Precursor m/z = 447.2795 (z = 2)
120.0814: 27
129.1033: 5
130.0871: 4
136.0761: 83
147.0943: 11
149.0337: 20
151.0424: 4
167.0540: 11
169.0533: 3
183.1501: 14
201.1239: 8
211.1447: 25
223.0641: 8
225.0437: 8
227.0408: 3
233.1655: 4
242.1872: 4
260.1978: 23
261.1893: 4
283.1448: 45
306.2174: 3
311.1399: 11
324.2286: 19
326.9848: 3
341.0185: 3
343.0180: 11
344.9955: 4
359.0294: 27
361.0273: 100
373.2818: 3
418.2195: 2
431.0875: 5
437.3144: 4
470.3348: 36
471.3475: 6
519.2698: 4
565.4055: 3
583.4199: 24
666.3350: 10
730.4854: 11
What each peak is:
120.08 → imm. F
129.10 → y1-18
130.09 → y1-17
136.08 → imm. Y
183.15 → int LP-28
211.14 → int LP
242.19 → y2-18
260.20 → y2
283.14 → a2
311.14 → b2
324.23 → int LPI
373.28 → y3
437.31 → int LPIL
470.33 → y4
583.42 → y5
730.49 → y6
Possible identities:
#1 YFLPILK (prob. 0.99)
Modifications: none | Monoisotopic mass: 892.5422 Da | Mass error: +2.5 ppm | Share of listed intensity explained: 56% | Backbone bonds with an ion: 5 of 6 | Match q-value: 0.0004 | From protein: Proline--tRNA ligase (proS, Q57DT1) | Organism: Brucella abortus

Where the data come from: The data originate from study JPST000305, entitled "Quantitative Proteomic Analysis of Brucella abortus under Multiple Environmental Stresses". Organism of origin: Brucella abortus. Peptides were produced with trypsin as the protease. Spectrometer: Q Exactive.